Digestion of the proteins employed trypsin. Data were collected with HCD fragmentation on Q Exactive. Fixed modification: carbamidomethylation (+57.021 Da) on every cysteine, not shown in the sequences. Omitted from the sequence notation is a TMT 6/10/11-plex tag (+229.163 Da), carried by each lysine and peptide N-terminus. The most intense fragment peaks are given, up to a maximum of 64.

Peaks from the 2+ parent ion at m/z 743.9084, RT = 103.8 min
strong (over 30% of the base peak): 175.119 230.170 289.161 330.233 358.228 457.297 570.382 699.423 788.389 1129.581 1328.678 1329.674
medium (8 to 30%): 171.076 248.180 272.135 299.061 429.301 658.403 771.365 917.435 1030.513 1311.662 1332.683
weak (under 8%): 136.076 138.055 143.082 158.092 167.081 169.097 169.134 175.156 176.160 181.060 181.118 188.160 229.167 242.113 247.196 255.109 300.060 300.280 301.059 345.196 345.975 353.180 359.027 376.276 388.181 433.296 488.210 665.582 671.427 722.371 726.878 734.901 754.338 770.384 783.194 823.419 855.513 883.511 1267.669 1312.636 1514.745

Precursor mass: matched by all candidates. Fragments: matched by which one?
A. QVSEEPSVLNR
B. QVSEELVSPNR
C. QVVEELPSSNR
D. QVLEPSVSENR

Option D: QVLEPSVSENR.

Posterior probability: 99%
Assigned peaks: [(788.389, "y7"), (230.170, "cleaved tag"), (358.228, "b1"), (699.423, "b4"), (457.297, "b2"), (570.382, "b3"), (330.233, "a1"), (289.161, "y2"), (175.119, "y1"), (1129.581, "y10"), (1030.513, "y9"), (272.135, "y2-NH3"), (429.301, "a2"), (917.435, "y8"), (771.365, "y7-NH3"), (883.511, "b6"), (158.092, "y1-NH3"), (855.513, "a6"), (734.901, "parent-H2O^2"), (770.384, "y7-H2O"), (671.427, "a4"), (488.210, "y4-NH3")]